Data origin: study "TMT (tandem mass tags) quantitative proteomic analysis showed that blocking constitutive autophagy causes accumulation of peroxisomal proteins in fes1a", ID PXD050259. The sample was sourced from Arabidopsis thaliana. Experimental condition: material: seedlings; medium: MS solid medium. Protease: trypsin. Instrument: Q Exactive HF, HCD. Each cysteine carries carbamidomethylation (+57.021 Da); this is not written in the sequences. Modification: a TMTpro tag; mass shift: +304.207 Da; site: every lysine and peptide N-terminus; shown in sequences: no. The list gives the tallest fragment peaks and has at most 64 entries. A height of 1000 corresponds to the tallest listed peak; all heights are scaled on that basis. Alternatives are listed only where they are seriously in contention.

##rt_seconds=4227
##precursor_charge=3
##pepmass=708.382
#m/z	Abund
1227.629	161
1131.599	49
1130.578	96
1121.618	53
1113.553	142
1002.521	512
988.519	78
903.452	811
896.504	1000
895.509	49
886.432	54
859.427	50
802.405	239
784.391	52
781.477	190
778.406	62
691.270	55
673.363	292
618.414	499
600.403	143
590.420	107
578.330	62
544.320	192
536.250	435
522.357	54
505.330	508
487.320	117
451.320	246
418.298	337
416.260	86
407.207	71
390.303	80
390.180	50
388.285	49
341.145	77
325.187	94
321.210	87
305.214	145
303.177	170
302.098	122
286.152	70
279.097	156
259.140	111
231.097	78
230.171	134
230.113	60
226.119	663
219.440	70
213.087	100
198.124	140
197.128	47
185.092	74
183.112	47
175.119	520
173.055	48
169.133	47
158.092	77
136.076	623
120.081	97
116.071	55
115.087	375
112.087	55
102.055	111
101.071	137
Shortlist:
1. LSIYDPQVTEEQIQR - low
2. ISIYDPQVTEEQIQR - low
Measured neutral mass: 2122.124 Da
Peak labels (top candidate): 101.071: Q immonium | 102.055: E immonium | 112.087: R-NH3 immonium | 136.076: Y immonium | 158.092: y1-NH3 | 175.119: y1 | 185.092: internal-DP-CO | 198.124: internal-PQ-CO | 213.087: internal-DP | 226.119: internal-PQ | 231.097: internal-TE | 279.097: internal-YD | 286.152: y2-NH3 | 303.177: y2 | 305.214: whole tag | 325.187: internal-PQV | 341.145: internal-DPQ | 390.303: a1 | 416.260: y3 | 418.298: b1 | 487.320: b2-H2O | 505.330: b2 | 544.320: y4 | 590.420: a3 | 600.403: b3-H2O | 618.414: b3 | 673.363: y5 | 781.477: b4 | 784.391: y6-H2O | 802.405: y6 | 886.432: y7-NH3 | 896.504: b5 | 903.452: y7 | 1002.521: y8 | 1113.553: y9-NH3 | 1121.618: b7 | 1130.578: y9 | 1227.629: y10